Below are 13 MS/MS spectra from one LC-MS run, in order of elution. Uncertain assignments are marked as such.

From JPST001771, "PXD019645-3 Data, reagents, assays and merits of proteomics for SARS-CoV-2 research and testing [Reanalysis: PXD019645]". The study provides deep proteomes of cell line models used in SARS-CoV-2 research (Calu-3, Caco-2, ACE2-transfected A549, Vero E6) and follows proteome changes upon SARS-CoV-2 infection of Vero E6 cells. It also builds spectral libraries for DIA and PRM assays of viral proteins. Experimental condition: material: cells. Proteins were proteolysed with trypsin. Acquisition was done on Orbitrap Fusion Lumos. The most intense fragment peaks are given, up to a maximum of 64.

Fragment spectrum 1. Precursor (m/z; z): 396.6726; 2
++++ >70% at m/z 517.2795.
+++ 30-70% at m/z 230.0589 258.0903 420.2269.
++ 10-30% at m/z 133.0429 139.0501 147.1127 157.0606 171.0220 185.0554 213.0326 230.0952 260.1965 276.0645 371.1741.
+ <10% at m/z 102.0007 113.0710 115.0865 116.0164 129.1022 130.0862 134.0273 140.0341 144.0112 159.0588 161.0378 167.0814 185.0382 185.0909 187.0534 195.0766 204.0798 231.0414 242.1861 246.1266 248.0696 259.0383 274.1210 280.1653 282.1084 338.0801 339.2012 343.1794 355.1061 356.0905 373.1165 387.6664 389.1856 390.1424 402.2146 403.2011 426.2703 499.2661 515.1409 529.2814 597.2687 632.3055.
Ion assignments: none
Assignment: unidentified

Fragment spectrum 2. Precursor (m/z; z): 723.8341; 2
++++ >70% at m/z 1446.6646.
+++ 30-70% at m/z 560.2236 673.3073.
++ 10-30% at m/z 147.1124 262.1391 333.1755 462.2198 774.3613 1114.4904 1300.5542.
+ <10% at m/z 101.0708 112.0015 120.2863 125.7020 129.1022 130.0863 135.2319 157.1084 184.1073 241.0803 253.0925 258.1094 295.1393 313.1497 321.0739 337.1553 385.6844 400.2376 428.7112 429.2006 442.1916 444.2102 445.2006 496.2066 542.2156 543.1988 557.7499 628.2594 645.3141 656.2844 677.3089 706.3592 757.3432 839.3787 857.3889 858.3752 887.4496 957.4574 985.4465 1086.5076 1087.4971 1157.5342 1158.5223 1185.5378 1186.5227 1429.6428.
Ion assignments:
* 147.1124 = y1 +K
* 262.1391 = y2 +D
* 333.1755 = y3 +A
* 462.2198 = y4 +E
* 677.3089 = y6 +SQ
* 774.3613 = y7 +P
* 887.4496 = y8 +I
* 445.2006 = b4
* 560.2236 = b5 +D
* 673.3073 = b6 +I
* 337.1553 = b6²⁺
* 385.6844 = b7²⁺ +P
* 857.3889 = b8 +S
* 429.2006 = b8²⁺
* 985.4465 = b9 +Q
* 1114.4904 = b10 +E
* 557.7499 = b10²⁺
* 1185.5378 = b11 +A
* 1300.5542 = b12 +D
* 129.1022 = y1-H2O
* 130.0863 = y1-NH3
* 444.2102 = y4-H2O
* 757.3432 = y7-NH3
* 542.2156 = b5-H2O
* 543.1988 = b5-NH3
* 656.2844 = b6-NH3
* 839.3787 = b8-H2O
* 645.3141 = a6
* 957.4574 = a9
* 1157.5342 = a11
* 1446.6646 = prec
* 258.1094 = int(QE)
* 295.1393 = int(PSQ-H2O)
* 313.1497 = int(PSQ)
* 442.1916 = int(PSQE)
* 628.2594 = int(PSQEAD)
* 101.0708 = immonium Q
Assignment: RC[Carbamidomethyl]GADIPSQEADK (0.99)

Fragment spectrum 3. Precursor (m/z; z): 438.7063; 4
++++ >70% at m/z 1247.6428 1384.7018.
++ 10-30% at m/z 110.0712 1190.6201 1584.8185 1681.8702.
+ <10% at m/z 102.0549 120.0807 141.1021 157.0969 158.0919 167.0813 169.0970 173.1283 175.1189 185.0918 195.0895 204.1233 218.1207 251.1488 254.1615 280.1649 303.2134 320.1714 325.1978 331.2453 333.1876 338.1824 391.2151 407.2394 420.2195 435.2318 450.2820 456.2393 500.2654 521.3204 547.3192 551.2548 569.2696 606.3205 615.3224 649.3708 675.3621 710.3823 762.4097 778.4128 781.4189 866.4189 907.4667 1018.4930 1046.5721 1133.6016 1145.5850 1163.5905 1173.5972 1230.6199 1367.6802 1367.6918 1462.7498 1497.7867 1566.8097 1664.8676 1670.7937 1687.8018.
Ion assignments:
* 175.1189 = y1 +R
* 303.2134 = y2 +K
* 450.2820 = y3 +F
* 521.3204 = y4 +A
* 649.3708 = y5 +Q
* 778.4128 = y6 +E
* 907.4667 = y7 +E
* 254.1615 = b2 +RP
* 325.1978 = b3 +A
* 569.2696 = b5 +ED
* 158.0919 = y1-NH3
* 1018.4930 = y8-H2O
* 551.2548 = b5-H2O
* 102.0549 = immonium E
* 120.0807 = immonium F
Assignment: RPAEDM[Oxidation]EEEQAFKR (0.90)

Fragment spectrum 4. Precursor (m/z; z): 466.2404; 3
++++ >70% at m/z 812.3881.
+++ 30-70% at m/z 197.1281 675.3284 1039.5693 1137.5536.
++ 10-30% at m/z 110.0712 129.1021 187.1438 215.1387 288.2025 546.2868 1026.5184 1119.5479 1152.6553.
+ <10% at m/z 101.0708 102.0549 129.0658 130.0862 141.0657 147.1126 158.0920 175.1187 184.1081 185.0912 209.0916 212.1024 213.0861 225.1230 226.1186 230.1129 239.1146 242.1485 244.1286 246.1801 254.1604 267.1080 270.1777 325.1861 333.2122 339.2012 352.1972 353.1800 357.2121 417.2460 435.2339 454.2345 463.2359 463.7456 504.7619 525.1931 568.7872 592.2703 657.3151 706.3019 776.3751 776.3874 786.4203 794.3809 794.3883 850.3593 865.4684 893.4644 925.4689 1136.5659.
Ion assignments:
* 175.1187 = y1 +R
* 288.2025 = y2 +L
* 417.2460 = y3 +E
* 546.2868 = y4 +E
* 675.3284 = y5 +E
* 812.3881 = y6 +H
* 925.4689 = y7 +I
* 463.2359 = y7²⁺
* 1026.5184 = y8 +T
* 158.0920 = y1-NH3
* 657.3151 = y5-H2O
* 794.3809 = y6-H2O
* 504.7619 = y8-H2O²⁺
* 1136.5659 = y9-H2O
* 1137.5536 = y9-NH3
* 568.7872 = y9-H2O²⁺
* 225.1230 = b2-H2O
* 353.1800 = b3-H2O
* 102.0549 = a1
* 215.1387 = a2
* 212.1024 = int(QT-H2O)
* 230.1129 = int(QT)
* 239.1146 = int(HE-CO)
* 242.1485 = int(LQ)
* 267.1080 = int(HE)
* 352.1972 = int(TIH)
* 525.1931 = int(HEEE)
* 101.0708 = immonium Q
* 110.0712 = immonium H
Assignment: ELQTIHEEELR (0.99)

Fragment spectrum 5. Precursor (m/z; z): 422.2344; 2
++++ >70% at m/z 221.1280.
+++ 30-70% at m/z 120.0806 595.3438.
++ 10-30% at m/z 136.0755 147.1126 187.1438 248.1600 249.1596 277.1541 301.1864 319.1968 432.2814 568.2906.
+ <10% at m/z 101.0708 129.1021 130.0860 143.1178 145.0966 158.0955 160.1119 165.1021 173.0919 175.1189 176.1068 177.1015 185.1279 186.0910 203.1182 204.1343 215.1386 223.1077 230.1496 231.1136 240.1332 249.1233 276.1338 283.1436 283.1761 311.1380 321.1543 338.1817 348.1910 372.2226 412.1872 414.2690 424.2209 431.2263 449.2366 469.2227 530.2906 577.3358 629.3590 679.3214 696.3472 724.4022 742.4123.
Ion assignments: none
Assignment: no peptide assigned

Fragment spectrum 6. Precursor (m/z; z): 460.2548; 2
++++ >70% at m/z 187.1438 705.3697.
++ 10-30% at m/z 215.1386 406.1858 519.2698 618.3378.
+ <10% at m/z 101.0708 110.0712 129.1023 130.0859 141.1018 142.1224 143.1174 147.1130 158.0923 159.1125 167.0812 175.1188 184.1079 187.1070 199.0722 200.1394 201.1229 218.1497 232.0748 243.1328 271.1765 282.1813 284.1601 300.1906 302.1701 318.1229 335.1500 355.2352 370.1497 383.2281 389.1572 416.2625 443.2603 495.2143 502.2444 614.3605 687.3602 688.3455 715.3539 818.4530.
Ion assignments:
* 175.1188 = y1 +R
* 335.1500 = y2 +C[Carbamidomethyl]
* 406.1858 = y3 +A
* 519.2698 = y4 +L
* 618.3378 = y5 +V
* 705.3697 = y6 +S
* 818.4530 = y7 +L
* 215.1386 = b2 +TL
* 302.1701 = b3 +S
* 158.0923 = y1-NH3
* 318.1229 = y2-NH3
* 389.1572 = y3-NH3
* 502.2444 = y4-NH3
* 687.3602 = y6-H2O
* 688.3455 = y6-NH3
* 284.1601 = b3-H2O
* 383.2281 = b4-H2O
* 187.1438 = a2
* 159.1125 = int(SV-CO)
* 187.1070 = int(SV)
* 201.1229 = int(LS)
* 232.0748 = int(AC[Carbamidomethyl])
* 282.1813 = int(LSV-H2O)
* 300.1906 = int(LSV)
Assignment: TLSVLAC[Carbamidomethyl]R (0.99)

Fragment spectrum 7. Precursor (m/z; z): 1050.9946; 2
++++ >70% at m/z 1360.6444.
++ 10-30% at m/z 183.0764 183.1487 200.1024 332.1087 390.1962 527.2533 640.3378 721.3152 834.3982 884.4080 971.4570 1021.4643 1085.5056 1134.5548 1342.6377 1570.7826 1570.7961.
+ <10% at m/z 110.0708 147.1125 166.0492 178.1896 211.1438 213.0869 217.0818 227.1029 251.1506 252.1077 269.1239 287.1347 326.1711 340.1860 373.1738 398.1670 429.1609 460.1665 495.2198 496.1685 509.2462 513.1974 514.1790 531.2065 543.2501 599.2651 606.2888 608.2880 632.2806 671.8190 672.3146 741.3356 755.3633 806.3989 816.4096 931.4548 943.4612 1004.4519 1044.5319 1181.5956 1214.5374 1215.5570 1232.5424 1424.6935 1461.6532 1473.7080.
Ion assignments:
* 147.1125 = y1 +K
* 390.1962 = y3 +NE
* 527.2533 = y4 +H
* 640.3378 = y5 +L
* 755.3633 = y6 +D
* 884.4080 = y7 +E
* 1021.4643 = y8 +H
* 1134.5548 = y9 +L
* 1360.6444 = y11 +PE
* 1473.7080 = y12 +L
* 1570.7826 = y13 +P
* 200.1024 = b2 +AQ
* 287.1347 = b3 +S
* 531.2065 = b5 +ED
* 741.3356 = b7 +PL
* 1461.6532 = b13
* 373.1738 = y3-NH3
* 509.2462 = y4-H2O
* 1004.4519 = y8-NH3
* 1342.6377 = y11-H2O
* 671.8190 = y11-H2O²⁺
* 672.3146 = y11-NH3²⁺
* 834.3982 = y14-H2O²⁺
* 183.0764 = b2-NH3
* 269.1239 = b3-H2O
* 398.1670 = b4-H2O
* 513.1974 = b5-H2O
* 514.1790 = b5-NH3
* 183.1487 = int(PL-CO)
* 211.1438 = int(PL)
* 213.0869 = int(DP)
* 217.0818 = int(SE)
* 227.1029 = int(PE)
* 251.1506 = int(LH)
* 252.1077 = int(HN)
* 326.1711 = int(DPL)
* 332.1087 = int(SED)
* 340.1860 = int(LPE)
* 429.1609 = int(SEDP)
* 460.1665 = int(QSED)
* 495.2198 = int(LHED)
* 606.2888 = int(PELHE)
* 721.3152 = int(PELHED)
* 110.0708 = immonium H
Assignment: AQSEDPLPELHEDLHNEK (0.99)

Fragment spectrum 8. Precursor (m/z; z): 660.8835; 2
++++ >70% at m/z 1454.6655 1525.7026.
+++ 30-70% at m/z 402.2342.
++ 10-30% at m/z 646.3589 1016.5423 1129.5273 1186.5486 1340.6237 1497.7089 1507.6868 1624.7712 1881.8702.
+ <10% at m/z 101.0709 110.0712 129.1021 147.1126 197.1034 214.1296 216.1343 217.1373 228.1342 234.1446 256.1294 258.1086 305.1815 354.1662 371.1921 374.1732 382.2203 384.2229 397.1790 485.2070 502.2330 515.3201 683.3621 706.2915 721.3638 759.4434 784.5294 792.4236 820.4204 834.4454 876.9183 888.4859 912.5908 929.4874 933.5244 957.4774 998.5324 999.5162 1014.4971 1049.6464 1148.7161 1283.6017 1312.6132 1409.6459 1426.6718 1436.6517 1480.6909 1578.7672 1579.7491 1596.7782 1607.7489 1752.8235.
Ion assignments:
* 147.1126 = y1 +K
* 784.5294 = y7
* 912.5908 = y8 +Q
* 1049.6464 = y9 +H
* 1148.7161 = y10 +V
* 721.3638 = b7
* 834.4454 = b8 +I
* 933.5244 = b9 +V
* 129.1021 = y1-H2O
* 101.0709 = immonium Q
* 110.0712 = immonium H
Assignment: GDVHQALIVLQK (0.90)

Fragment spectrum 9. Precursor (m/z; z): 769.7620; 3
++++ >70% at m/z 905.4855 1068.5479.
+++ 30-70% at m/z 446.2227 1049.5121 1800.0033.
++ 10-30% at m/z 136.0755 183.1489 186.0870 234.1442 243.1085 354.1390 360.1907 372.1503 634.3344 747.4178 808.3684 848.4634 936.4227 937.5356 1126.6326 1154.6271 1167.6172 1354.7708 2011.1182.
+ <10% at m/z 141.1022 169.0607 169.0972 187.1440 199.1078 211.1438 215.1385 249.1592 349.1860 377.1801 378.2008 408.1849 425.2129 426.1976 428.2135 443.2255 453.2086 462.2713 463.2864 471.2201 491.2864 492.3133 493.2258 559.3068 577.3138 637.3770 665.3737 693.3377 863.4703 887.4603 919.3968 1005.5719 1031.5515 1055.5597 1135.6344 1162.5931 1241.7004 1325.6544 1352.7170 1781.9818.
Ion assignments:
* 234.1442 = y2 +SK
* 446.2227 = y4 +PD
* 559.3068 = y5 +L
* 937.5356 = y9
* 1135.6344 = y11 +PT
* 1800.0033 = y17
* 1005.5719 = y19²⁺ +PL
* 848.4634 = b8
* 428.2135 = y4-H2O
* 1781.9818 = y17-H2O
* 377.1801 = b4-H2O
* 1055.5597 = b10-H2O
* 1154.6271 = b11-H2O
* 1352.7170 = b13-H2O
* 199.1078 = a2
* 665.3737 = int(PSRPQV)
Assignment: EPAPLPSRPQVPTPAPLLPDSK (0.90)

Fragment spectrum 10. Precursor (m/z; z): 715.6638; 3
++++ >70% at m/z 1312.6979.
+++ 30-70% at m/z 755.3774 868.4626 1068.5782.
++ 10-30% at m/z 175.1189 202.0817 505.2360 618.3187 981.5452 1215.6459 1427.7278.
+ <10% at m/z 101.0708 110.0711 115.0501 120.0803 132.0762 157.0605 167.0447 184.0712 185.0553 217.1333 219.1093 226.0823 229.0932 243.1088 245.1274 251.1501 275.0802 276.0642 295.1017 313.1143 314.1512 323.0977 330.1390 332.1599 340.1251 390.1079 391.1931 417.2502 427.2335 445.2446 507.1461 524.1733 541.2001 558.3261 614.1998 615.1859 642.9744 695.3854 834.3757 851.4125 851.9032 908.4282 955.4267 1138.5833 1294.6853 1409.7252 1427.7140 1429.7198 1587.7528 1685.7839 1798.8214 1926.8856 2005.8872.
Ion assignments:
* 175.1189 = y1 +R
* 391.1931 = y3 +TD
* 505.2360 = y4 +N
* 618.3187 = y5 +I
* 755.3774 = y6 +H
* 868.4626 = y7 +L
* 981.5452 = y8 +L
* 1068.5782 = y9 +S
* 1215.6459 = y10 +F
* 1312.6979 = y11 +P
* 1427.7278 = y12 +D
* 1587.7528 = y13 +C[Carbamidomethyl]
* 908.4282 = y15²⁺ +NN
* 202.0817 = b2 +SN
* 330.1390 = b3 +Q
* 1294.6853 = y11-H2O
* 1409.7252 = y12-H2O
* 1798.8214 = y15-NH3
* 1926.8856 = y16-NH3
* 184.0712 = b2-H2O
* 185.0553 = b2-NH3
* 313.1143 = b3-NH3
* 541.2001 = b5-NH3
* 217.1333 = int(PF-CO)
* 229.0932 = int(NN)
* 243.1088 = int(NQ)
* 245.1274 = int(PF)
* 251.1501 = int(LH)
* 275.0802 = int(NC[Carbamidomethyl])
* 276.0642 = int(C[Carbamidomethyl]D)
* 314.1512 = int(PFS-H2O)
* 332.1599 = int(PFS)
* 390.1079 = int(NC[Carbamidomethyl]D)
* 445.2446 = int(PFSL)
* 558.3261 = int(PFSLL)
* 695.3854 = int(PFSLLH)
* 101.0708 = immonium Q
* 110.0711 = immonium H
* 120.0803 = immonium F
Assignment: SNQNNC[Carbamidomethyl]DPFSLLHINTDR (0.99)

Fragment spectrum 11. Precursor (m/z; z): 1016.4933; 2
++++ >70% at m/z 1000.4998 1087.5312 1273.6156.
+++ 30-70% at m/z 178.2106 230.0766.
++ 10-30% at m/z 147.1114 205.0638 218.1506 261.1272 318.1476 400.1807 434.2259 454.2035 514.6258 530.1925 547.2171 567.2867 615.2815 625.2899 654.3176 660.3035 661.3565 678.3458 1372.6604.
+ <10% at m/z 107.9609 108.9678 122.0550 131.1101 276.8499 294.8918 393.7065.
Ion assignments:
* 147.1114 = y1 +K
* 218.1506 = y2 +A
* 434.2259 = y4 +SE
* 661.3565 = y6 +NL
* 1000.4998 = y9 +PNQ
* 1087.5312 = y10 +S
* 1273.6156 = y11 +W
* 1372.6604 = y12 +V
* 230.0766 = b2 +DN
* 400.1807 = b4 +LG
* 547.2171 = b5 +M[Oxidation]
* 660.3035 = b6 +L
* 678.3458 = y12-NH3²⁺
* 530.1925 = b5-NH3
* 205.0638 = int(GM[Oxidation])
* 261.1272 = int(M[Oxidation]L)
* 318.1476 = int(LGM[Oxidation])
* 454.2035 = int(PNQN)
* 567.2867 = int(PNQNL)
* 654.3176 = int(PNQNLS)
Assignment: DNLGM[Oxidation]LVWSPNQNLSEAK (0.99)

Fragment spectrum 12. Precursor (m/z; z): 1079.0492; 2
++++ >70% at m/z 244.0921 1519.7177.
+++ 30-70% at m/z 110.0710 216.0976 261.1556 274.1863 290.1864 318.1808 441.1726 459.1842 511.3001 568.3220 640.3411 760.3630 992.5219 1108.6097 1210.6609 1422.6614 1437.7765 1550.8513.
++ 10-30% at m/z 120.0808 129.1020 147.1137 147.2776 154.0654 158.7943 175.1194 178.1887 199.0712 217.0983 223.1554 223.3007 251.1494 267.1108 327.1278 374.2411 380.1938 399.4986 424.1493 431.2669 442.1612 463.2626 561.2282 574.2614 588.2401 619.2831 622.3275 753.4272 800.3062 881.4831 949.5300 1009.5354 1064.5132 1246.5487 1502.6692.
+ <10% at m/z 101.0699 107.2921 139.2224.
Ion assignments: none
Assignment: no peptide assigned

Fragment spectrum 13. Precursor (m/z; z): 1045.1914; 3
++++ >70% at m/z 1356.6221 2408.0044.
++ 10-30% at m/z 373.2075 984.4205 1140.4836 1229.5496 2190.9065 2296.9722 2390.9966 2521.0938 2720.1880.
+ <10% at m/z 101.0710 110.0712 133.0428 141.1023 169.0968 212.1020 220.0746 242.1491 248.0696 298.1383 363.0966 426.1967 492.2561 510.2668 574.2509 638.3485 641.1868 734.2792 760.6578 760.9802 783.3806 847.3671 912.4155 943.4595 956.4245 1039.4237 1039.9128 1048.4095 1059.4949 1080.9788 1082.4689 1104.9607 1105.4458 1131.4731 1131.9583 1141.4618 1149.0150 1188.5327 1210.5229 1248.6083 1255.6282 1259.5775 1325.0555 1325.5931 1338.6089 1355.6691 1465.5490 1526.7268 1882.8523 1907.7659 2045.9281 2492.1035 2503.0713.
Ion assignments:
* 1229.5496 = y10
* 1248.6083 = y22²⁺
* 1355.6691 = y24²⁺ +DV
* 638.3485 = b6
* 1325.5931 = y11-NH3
* 2045.9281 = y18-H2O
* 110.0712 = immonium H
Assignment: IPNVDVLVGYADIHGDLLPINNDDNYHK (0.60)